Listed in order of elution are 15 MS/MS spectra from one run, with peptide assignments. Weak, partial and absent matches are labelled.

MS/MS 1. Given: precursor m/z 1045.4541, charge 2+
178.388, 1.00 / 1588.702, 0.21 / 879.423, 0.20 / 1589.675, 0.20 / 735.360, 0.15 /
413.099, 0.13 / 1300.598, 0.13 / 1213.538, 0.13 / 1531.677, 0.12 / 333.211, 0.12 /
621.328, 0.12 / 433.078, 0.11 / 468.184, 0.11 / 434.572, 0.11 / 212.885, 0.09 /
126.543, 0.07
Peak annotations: 333.211 -> y3, 621.328 -> y7, 735.360 -> y9, 879.423 -> y11, 1213.538 -> y15, 1300.598 -> y16, 1531.677 -> y19, 1588.702 -> y20
First choice: SGGGSRGGSSSGGGYGSGGGGSSSVK
Estimated probability: 0.90
PTMs: none | Molecular formula: C79H128N30O37 | Theoretical neutral mass: 2088.9057 Da | Precursor mass error: -5.7 ppm | Matched intensity: 39% | Protein: Keratin, type II cytoskeletal 2 epidermal (KRT2, P35908) | Termini: one end was not made by the enzyme | Residues whose order the peaks leave open: S1-R6, G8-S10, G12-Y15, G16-S17, G20-S23, S24-K26

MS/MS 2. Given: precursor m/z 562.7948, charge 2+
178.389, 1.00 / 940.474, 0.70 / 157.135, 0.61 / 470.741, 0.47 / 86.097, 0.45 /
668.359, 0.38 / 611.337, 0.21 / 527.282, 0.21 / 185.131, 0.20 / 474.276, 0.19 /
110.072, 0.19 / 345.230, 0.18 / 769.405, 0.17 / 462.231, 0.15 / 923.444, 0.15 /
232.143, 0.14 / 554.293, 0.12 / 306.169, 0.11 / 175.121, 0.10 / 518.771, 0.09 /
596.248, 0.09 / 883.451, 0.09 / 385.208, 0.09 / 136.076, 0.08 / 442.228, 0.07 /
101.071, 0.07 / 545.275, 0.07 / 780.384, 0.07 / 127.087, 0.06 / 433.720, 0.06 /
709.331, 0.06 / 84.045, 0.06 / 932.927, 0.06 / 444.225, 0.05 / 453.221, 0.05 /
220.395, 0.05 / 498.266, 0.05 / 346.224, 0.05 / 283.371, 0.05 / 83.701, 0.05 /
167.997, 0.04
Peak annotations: 84.045 -> E-H2O immonium, 86.097 -> L/I immonium, 110.072 -> H immonium, 157.135 -> a2, 175.121 -> y1, 185.131 -> b2, 232.143 -> y2, 306.169 -> y5++, 345.230 -> y3, 385.208 -> y7++, 433.720 -> y8-NH3++, 442.228 -> y8++, 462.231 -> y9-NH3++, 470.741 -> y9++, 474.276 -> y4, 518.771 -> y10-NH3++, 527.282 -> y10++, 554.293 -> p-NH3++, 611.337 -> y5, 668.359 -> y6, 769.405 -> y7, 780.384 -> b8, 883.451 -> y8, 923.444 -> y9-NH3, 940.474 -> y9
First choice: ALGNTGHEIGR
Estimated probability: 0.99
PTMs: none | Molecular formula: C46H77N17O16 | Theoretical neutral mass: 1123.5734 Da | Precursor mass error: +1.4 ppm | Matched intensity: 74% | Protein: Dermokine (DMKN, Q6E0U4) | Termini: one end was not made by the enzyme | Residues whose order the peaks leave open: none

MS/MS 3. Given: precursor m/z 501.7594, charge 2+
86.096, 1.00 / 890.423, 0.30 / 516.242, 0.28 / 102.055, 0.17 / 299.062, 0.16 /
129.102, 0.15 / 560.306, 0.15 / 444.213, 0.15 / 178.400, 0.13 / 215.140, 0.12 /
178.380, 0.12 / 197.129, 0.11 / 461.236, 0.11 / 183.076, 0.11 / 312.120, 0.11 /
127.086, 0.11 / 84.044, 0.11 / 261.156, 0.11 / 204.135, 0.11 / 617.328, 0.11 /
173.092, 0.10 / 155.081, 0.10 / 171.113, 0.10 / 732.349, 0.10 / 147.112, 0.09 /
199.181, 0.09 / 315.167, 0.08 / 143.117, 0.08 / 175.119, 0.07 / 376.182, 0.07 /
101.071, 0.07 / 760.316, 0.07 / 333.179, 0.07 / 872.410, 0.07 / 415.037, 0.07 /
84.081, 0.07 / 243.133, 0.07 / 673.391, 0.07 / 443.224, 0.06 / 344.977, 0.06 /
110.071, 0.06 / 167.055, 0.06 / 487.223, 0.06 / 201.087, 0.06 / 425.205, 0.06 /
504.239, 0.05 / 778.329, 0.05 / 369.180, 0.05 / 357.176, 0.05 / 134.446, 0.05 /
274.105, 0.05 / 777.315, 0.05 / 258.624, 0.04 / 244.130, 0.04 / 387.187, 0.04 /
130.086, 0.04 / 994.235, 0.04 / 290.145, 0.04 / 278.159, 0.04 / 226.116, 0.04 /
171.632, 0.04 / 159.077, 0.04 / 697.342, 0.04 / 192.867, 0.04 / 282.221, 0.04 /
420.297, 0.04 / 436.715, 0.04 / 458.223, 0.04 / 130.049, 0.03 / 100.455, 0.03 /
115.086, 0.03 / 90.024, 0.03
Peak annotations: 84.044 -> E-H2O immonium, 84.081 -> K-NH3 immonium, 86.096 -> L/I immonium, 101.071 -> Q immonium, 102.055 -> a1, 129.102 -> y1-H2O, 130.086 -> y1-NH3, 147.112 -> y1, 173.092 -> a2, 183.076 -> b2-H2O, 201.087 -> b2, 204.135 -> y2, 312.120 -> b3-H2O, 315.167 -> y3-H2O, 333.179 -> y3, 357.176 -> int VQE, 425.205 -> b4-H2O, 443.224 -> y4-H2O, 444.213 -> y4-NH3, 461.236 -> y4, 560.306 -> y5, 673.391 -> y6
First choice: EAELVQEGK
Estimated probability: 0.99
PTMs: none | Molecular formula: C42H71N11O17 | Theoretical neutral mass: 1001.5029 Da | Precursor mass error: +1.3 ppm | Matched intensity: 45% | Protein: Caspase-14 (CASP14, P31944) | Termini: one end was not made by the enzyme | Residues whose order the peaks leave open: E1-A2

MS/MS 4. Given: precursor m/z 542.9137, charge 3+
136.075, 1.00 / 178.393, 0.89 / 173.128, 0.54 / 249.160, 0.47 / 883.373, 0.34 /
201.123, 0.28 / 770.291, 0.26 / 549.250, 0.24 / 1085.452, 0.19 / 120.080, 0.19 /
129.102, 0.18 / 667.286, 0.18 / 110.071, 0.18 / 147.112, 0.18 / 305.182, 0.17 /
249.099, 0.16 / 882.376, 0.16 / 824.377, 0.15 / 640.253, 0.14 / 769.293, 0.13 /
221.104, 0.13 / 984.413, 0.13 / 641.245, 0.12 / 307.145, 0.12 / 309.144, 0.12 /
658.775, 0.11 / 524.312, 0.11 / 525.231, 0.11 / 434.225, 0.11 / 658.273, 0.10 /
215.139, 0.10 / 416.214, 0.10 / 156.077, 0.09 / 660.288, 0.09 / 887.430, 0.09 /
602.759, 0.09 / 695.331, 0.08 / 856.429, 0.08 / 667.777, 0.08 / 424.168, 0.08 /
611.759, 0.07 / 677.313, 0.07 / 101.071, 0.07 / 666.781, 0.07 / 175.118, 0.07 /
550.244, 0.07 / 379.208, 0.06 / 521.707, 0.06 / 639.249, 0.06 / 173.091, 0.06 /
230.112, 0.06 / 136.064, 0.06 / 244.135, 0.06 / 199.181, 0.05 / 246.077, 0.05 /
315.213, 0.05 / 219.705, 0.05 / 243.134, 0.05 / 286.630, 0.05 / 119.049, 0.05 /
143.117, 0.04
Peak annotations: 101.071 -> Q immonium, 110.071 -> H immonium, 120.080 -> F immonium, 129.102 -> y1-H2O, 136.075 -> Y immonium, 147.112 -> y1, 201.123 -> y2-NH3, 249.160 -> a2, 305.182 -> y3, 379.208 -> int IQH, 416.214 -> y4-H2O, 434.225 -> y4, 549.250 -> y5, 602.759 -> y10-H2O++, 611.759 -> y10++, 660.288 -> y6-NH3, 666.781 -> y11-H2O++, 667.286 -> y11-NH3++, 677.313 -> y6, 824.377 -> y7, 984.413 -> y8, 1085.452 -> y9
First choice: YIQHTC[+57.0215]FQDESAK
Estimated probability: 0.99
PTMs: carbamidomethylation on C6 | Molecular formula: C70H103N19O24S | Theoretical neutral mass: 1625.7144 Da | Precursor mass error: +3.0 ppm | Matched intensity: 46% | Protein: Plakophilin-1 (PKP1, Q13835) | Termini: one end was not made by the enzyme | Residues whose order the peaks leave open: Y1-Q3, S11-A12

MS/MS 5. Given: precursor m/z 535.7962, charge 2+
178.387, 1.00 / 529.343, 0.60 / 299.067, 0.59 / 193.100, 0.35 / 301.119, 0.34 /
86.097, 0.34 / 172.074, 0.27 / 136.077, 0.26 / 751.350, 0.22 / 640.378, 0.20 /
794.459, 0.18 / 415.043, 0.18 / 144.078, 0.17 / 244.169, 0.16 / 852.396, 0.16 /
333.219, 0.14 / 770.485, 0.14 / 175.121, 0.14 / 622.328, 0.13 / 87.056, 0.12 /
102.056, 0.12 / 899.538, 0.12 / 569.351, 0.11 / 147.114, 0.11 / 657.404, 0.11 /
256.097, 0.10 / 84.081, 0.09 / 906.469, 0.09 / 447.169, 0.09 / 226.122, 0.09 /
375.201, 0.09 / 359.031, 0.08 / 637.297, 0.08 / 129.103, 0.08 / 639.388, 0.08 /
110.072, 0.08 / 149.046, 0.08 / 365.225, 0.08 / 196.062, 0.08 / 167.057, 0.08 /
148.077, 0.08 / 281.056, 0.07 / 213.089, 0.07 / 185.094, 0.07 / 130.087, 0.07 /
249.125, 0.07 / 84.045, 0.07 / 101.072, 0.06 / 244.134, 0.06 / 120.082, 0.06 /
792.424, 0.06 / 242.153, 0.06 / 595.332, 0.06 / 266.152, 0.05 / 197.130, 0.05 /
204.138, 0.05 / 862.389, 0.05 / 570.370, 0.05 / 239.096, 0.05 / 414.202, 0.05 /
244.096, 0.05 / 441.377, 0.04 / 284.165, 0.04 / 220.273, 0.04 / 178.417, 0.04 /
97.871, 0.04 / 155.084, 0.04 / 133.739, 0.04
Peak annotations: 84.045 -> E-H2O immonium, 84.081 -> K-NH3 immonium, 86.097 -> L/I immonium, 87.056 -> a1, 101.072 -> Q immonium, 102.056 -> E immonium, 129.103 -> y1-H2O, 130.087 -> y1-NH3, 144.078 -> a2, 147.114 -> y1, 172.074 -> b2, 266.152 -> int PVS-H2O, 284.165 -> int PVS, 301.119 -> b3, 333.219 -> y3, 414.202 -> b4, 529.343 -> y5, 639.388 -> y6-H2O, 640.378 -> y6-NH3, 657.404 -> y6, 770.485 -> y7, 899.538 -> y8
First choice: [+57.0215]-GGEIQPVSVK
Estimated probability: 0.70
Alternative assignments: anything else (0.30)

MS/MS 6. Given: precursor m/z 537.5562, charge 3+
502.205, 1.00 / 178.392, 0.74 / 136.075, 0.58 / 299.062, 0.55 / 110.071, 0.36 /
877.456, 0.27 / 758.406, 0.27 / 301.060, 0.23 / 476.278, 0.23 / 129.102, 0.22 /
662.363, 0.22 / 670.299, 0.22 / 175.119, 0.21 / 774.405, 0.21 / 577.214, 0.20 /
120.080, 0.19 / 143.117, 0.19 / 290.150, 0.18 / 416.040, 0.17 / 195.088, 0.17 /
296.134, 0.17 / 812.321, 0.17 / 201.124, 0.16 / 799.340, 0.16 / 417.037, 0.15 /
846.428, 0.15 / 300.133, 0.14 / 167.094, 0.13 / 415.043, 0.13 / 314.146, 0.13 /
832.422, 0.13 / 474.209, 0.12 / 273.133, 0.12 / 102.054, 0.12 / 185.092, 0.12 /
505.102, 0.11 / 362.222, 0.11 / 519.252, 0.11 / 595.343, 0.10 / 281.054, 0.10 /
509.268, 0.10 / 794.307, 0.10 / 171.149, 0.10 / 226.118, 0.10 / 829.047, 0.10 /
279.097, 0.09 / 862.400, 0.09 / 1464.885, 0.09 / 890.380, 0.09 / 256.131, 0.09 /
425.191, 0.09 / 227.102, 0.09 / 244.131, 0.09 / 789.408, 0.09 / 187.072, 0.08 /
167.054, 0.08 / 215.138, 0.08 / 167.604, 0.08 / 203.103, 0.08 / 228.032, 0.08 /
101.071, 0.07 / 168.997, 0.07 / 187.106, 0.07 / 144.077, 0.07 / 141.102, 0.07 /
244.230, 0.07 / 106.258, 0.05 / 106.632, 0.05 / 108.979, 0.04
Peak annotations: 102.054 -> E immonium, 110.071 -> H immonium, 136.075 -> Y immonium, 167.094 -> a2, 195.088 -> b2, 226.118 -> int GPA, 296.134 -> y3-H2O, 300.133 -> b6++, 314.146 -> y3, 474.209 -> a5, 502.205 -> b5, 670.299 -> b7, 794.307 -> y7-H2O, 799.340 -> b8, 812.321 -> y7
First choice: HGSYGPAEYDYGHTG
Estimated probability: 0.85
Alternative assignments: anything else (0.15)
PTMs: none | Molecular formula: C71H91N19O25 | Theoretical neutral mass: 1609.6433 Da | Precursor mass error: +2.1 ppm | Matched intensity: 32% | Protein: Filaggrin-2 (FLG2, Q5D862) | Termini: one end was not made by the enzyme | Residues whose order the peaks leave open: H1-G2, S3-G5, Y9-G12, H13-G15

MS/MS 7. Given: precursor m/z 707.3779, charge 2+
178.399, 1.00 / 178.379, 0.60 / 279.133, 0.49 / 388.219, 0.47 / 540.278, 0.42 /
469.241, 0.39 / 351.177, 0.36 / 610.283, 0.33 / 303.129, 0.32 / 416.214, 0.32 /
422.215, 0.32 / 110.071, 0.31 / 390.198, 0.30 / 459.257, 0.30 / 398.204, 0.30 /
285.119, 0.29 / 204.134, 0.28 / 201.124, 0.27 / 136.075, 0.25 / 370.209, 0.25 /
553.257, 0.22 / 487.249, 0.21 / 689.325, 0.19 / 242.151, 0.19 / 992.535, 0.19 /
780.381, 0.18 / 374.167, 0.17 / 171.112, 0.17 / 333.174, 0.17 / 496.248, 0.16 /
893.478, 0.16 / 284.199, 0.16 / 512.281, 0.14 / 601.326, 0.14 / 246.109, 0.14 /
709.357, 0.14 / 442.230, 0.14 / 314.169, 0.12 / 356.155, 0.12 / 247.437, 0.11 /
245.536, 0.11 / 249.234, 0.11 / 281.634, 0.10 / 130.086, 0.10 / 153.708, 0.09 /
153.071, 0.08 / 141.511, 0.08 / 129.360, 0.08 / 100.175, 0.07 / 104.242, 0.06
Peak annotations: 110.071 -> H immonium, 130.086 -> y1-NH3, 136.075 -> Y immonium, 333.174 -> y2, 351.177 -> b3, 390.198 -> y3, 422.215 -> b4, 553.257 -> y4, 610.283 -> y5, 709.357 -> y6, 780.381 -> y7, 893.478 -> y8, 992.535 -> y9
First choice: VNHAVLAVGYGE[+57.0215]K
Estimated probability: 0.60
Alternative assignments: VNHAVLAVGYGEK[+57.0215] (0.15); anything else (0.25)

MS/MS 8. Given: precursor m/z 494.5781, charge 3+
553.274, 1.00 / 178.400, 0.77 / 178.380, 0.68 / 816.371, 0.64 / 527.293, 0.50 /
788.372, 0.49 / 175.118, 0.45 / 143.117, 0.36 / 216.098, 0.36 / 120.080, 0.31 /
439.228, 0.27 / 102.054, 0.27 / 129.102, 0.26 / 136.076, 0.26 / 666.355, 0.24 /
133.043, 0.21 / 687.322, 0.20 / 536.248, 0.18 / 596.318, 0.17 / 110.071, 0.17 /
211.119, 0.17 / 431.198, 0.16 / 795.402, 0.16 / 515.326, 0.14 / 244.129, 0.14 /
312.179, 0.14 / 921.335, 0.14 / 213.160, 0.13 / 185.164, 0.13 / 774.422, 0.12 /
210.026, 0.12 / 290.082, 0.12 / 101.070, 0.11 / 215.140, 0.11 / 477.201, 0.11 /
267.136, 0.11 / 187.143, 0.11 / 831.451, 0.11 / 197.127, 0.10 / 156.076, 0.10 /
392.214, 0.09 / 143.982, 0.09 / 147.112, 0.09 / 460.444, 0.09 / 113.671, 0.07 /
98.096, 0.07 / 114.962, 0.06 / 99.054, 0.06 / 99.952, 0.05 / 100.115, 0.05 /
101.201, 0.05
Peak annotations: 102.054 -> E immonium, 133.043 -> C(cam) immonium, 136.076 -> Y immonium, 175.118 -> y1, 211.119 -> b2-NH3, 439.228 -> y3, 527.293 -> b4, 536.248 -> y4-NH3, 553.274 -> y4, 666.355 -> y5, 687.322 -> b5, 788.372 -> a6, 795.402 -> y6, 816.371 -> b6
First choice: ARLE[+57.0215]C[+57.0215]EINTYR
Estimated probability: 0.45
Alternative assignments: [+57.0215]-ARLEC[+57.0215]EINTYR (0.15); anything else (0.40)

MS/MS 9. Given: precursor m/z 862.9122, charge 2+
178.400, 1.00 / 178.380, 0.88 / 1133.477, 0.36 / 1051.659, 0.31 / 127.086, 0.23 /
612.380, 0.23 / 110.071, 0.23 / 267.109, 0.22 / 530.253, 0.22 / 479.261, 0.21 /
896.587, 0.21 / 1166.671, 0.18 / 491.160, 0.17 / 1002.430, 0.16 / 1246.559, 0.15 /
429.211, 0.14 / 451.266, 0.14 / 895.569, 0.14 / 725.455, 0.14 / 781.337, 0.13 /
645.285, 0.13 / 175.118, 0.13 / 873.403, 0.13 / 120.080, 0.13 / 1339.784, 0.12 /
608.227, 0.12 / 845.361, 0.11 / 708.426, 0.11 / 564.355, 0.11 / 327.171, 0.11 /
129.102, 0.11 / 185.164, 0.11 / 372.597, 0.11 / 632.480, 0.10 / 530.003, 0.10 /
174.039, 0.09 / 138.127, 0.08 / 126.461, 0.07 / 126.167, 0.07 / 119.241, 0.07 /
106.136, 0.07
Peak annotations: 110.071 -> H immonium, 129.102 -> y1-H2O, 185.164 -> a2, 429.211 -> y4, 451.266 -> a4, 479.261 -> b4, 530.253 -> y5, 645.285 -> y6, 781.337 -> b14-NH3++, 873.403 -> y8, 1002.430 -> y9, 1133.477 -> y10, 1246.559 -> y11
First choice: VIEHIMEDLDTNAD[-18.0106]K
Estimated probability: 0.80
Alternative assignments: VIEHIMEDLDT[-18.0106]NADK (0.05); anything else (0.15)
Protein: Protein S100-A9 (S100A9, P06702)

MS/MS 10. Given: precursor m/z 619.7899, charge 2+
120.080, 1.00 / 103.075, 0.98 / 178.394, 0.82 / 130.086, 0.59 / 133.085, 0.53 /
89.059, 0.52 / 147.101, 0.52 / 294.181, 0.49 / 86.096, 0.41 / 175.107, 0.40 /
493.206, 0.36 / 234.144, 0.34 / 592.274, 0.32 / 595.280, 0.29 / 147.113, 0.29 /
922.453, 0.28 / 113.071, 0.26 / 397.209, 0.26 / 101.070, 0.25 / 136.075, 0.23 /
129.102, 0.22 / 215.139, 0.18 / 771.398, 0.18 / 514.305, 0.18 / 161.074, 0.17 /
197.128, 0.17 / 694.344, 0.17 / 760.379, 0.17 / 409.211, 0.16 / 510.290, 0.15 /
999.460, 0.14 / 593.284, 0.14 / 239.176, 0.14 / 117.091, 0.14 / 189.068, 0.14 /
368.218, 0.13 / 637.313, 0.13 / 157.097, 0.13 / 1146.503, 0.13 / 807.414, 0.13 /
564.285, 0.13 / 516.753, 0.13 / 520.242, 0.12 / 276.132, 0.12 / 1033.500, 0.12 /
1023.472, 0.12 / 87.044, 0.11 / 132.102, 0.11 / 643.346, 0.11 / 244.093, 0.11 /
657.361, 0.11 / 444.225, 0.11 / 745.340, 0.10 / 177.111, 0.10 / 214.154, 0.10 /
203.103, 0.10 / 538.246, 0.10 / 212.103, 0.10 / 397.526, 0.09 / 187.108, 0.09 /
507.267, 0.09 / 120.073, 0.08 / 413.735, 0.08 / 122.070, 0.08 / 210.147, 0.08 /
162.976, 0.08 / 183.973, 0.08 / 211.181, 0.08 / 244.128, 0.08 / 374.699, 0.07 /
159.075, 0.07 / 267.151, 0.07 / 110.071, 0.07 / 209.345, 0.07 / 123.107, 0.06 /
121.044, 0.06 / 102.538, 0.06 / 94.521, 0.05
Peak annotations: 86.096 -> L/I immonium, 101.070 -> Q immonium, 120.080 -> F immonium, 129.102 -> y1-H2O, 130.086 -> y1-NH3, 147.113 -> y1, 161.074 -> a2, 189.068 -> b2, 294.181 -> y2, 409.211 -> y3, 516.753 -> y8-H2O++, 595.280 -> y4, 694.344 -> y5, 807.414 -> y6, 922.453 -> y7, 1033.500 -> y8-NH3
First choice: GMQDLVE[+57.0215]DFK
Estimated probability: 0.45
Alternative assignments: GMQD[+57.0215]LVEDFK (0.20); anything else (0.35)

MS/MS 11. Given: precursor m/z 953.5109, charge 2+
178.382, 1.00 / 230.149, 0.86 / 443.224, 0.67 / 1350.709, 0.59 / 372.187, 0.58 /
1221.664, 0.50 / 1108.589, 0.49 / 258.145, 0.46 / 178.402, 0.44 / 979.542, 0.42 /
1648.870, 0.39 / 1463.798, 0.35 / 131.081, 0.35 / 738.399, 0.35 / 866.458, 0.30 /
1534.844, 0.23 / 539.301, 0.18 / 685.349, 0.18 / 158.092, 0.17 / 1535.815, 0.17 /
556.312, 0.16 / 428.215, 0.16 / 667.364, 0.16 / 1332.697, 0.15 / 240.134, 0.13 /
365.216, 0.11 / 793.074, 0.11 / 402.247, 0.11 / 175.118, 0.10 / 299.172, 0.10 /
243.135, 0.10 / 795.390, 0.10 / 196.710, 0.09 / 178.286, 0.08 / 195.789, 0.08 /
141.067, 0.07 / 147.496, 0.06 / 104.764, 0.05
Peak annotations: 131.081 -> a1, 158.092 -> y1-NH3, 175.118 -> y1, 230.149 -> a2, 240.134 -> b2-H2O, 243.135 -> int LE, 258.145 -> b2, 299.172 -> int NAL, 372.187 -> b3, 402.247 -> y3, 428.215 -> int NALE, 443.224 -> b4, 539.301 -> y4, 556.312 -> b5, 667.364 -> y5, 685.349 -> b6, 738.399 -> y6, 866.458 -> y7, 979.542 -> y8, 1108.589 -> y9, 1221.664 -> y10, 1332.697 -> y11-H2O, 1350.709 -> y11, 1463.798 -> y12, 1534.844 -> y13, 1648.870 -> y14
First choice: [+57.0215]-TVNALEIELQAQHNLR
Estimated probability: 0.75
Alternative assignments: anything else (0.25)

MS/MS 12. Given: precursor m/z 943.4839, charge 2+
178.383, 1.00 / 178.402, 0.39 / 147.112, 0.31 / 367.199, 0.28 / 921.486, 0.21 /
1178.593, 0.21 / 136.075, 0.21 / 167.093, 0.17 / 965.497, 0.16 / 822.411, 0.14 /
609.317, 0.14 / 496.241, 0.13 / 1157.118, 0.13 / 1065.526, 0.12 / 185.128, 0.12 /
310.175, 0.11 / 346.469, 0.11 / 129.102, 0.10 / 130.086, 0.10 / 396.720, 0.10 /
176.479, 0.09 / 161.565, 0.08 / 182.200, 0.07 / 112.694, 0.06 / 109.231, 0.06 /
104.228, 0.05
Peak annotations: 129.102 -> y1-H2O, 130.086 -> y1-NH3, 136.075 -> Y immonium, 147.112 -> y1, 185.128 -> b2, 310.175 -> y2, 367.199 -> y3, 496.241 -> y4, 609.317 -> y5, 822.411 -> b7, 921.486 -> b8, 965.497 -> y8, 1178.593 -> b10
First choice: LASELNH[+57.0215]VQEVLEGYK
Estimated probability: 0.45
Alternative assignments: [+57.0215]-LASELNHVQEVLEGYK (0.20); LASE[+57.0215]LNHVQEVLEGYK (0.10); anything else (0.25)

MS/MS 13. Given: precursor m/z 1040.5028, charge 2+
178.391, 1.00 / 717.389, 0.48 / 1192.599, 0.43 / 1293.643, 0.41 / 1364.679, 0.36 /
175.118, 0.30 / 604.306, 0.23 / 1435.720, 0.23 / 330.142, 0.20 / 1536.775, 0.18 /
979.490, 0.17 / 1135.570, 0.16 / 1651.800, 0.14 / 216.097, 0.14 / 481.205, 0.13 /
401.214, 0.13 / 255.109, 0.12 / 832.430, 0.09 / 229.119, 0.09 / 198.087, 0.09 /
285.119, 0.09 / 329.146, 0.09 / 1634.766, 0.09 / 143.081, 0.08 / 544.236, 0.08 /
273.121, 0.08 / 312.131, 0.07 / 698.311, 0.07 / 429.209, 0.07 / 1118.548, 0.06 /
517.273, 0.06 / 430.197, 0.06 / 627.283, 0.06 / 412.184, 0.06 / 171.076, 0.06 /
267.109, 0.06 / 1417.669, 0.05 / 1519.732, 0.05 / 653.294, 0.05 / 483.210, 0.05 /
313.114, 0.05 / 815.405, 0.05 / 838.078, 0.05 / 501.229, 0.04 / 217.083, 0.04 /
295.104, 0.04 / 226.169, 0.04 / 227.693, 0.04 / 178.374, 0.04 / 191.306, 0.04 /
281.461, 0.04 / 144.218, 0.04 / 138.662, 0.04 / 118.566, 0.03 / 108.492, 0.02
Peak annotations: 143.081 -> int AA, 175.118 -> y1, 198.087 -> b2-H2O, 216.097 -> b2, 217.083 -> int DT, 229.119 -> int DI, 255.109 -> b3-H2O, 273.121 -> b3, 312.131 -> b4-H2O, 329.146 -> int GGVD, 330.142 -> b4, 401.214 -> a5, 429.209 -> b5, 430.197 -> int DISN, 517.273 -> y4, 544.236 -> b6, 604.306 -> y5, 698.311 -> b8-H2O, 717.389 -> y6, 979.490 -> y8, 1118.548 -> y10-NH3, 1135.570 -> y10, 1192.599 -> y11, 1293.643 -> y12, 1364.679 -> y13, 1435.720 -> y14, 1519.732 -> y15-NH3, 1536.775 -> y15, 1634.766 -> y16-NH3, 1651.800 -> y16
First choice: [+57.0215]-GTGGVDTAATGGVFDISNLDR
Estimated probability: 0.45
Alternative assignments: anything else (0.55)

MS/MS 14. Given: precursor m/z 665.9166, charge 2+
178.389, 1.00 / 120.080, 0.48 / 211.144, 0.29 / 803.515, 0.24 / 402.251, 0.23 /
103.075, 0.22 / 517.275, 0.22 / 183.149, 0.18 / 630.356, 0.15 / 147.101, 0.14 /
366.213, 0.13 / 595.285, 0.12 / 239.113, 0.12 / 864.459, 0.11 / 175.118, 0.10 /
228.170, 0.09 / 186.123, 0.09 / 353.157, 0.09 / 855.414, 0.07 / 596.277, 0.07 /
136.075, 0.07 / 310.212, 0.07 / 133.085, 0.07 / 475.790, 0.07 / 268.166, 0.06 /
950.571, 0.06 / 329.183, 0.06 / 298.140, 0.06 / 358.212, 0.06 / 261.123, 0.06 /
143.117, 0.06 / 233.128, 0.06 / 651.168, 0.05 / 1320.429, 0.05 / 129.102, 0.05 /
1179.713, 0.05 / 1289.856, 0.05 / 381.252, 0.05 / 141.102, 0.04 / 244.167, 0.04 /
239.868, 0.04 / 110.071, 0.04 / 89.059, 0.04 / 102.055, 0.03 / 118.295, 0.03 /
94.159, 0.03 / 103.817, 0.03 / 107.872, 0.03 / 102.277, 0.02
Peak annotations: 110.071 -> H immonium, 120.080 -> F immonium, 143.117 -> a2, 268.166 -> b3, 310.212 -> int PLV, 358.212 -> int PLF, 366.213 -> y3, 381.252 -> b4, 475.790 -> y8++, 803.515 -> y7, 950.571 -> y8
First choice: GLPLFPLVKPHI
Estimated probability: 0.50
Alternative assignments: anything else (0.50)

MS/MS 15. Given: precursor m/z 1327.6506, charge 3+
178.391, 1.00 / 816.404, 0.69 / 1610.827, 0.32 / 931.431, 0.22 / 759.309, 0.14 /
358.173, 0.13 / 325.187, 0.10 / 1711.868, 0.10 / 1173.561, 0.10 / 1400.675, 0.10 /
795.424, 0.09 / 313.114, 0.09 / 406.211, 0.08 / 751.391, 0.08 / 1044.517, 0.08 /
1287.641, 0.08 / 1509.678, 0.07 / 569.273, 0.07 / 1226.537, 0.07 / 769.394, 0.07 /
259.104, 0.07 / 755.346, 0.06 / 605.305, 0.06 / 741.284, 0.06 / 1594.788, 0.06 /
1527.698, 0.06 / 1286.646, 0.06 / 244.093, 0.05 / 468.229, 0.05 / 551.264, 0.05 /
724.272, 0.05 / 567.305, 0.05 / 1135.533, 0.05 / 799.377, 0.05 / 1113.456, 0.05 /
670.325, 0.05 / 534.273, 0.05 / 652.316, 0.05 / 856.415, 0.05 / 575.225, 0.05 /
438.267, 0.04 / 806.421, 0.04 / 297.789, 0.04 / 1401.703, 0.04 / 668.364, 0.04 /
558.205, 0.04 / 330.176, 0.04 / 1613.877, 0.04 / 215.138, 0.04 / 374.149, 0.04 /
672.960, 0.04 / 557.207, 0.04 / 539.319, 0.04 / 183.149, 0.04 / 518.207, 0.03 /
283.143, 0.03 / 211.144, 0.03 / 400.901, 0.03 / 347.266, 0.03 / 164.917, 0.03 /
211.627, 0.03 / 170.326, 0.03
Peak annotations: 183.149 -> int PL-CO, 211.144 -> int PL, 215.138 -> int IT, 244.093 -> int NE, 259.104 -> b3, 283.143 -> int PNA, 325.187 -> int PLN, 330.176 -> a4, 358.173 -> b4, 374.149 -> int GGVC[+57.0215], 406.211 -> y3, 468.229 -> int PPC[+57.0215]I, 518.207 -> b5, 534.273 -> y4, 557.207 -> b6-H2O, 569.273 -> int PPC[+57.0215]IT, 575.225 -> b6, 605.305 -> y5, 652.316 -> int PSPPC[+57.0215]I, 670.325 -> int PPC[+57.0215]ITT, 759.309 -> b8, 799.377 -> y7-NH3, 816.404 -> y7, 931.431 -> y8, 1044.517 -> y9, 1113.456 -> b11, 1173.561 -> y10, 1226.537 -> b12, 1286.646 -> y11, 1287.641 -> y11 isotope, 1400.675 -> y12, 1509.678 -> b15-H2O, 1527.698 -> b15, 1610.827 -> y14, 1711.868 -> y15
First choice: [+57.0215]-SGGVC[+57.0215]GPSPPC[+57.0215]ITTVSVNESLLTPLNLEIDPNAQC[+57.0215]VK
Estimated probability: 0.70
Alternative assignments: anything else (0.30)

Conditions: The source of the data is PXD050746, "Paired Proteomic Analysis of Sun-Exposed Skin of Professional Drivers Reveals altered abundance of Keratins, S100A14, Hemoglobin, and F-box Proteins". Biological source: Homo sapiens. Paired proteomic study of facial skin from professional drivers, whose one side of the face receives more sun through the vehicle window than the other. Each participant gave one sample from each side of the face; this dataset is the validation cohort of seven bus drivers, compared to an earlier cohort measured on another instrument. The sample: material: facial skin (microdermabrasion sample). Protein digestion was performed with trypsin. The peptide ions were fragmented by HCD; the mass spectrometer was Orbitrap Fusion Lumos.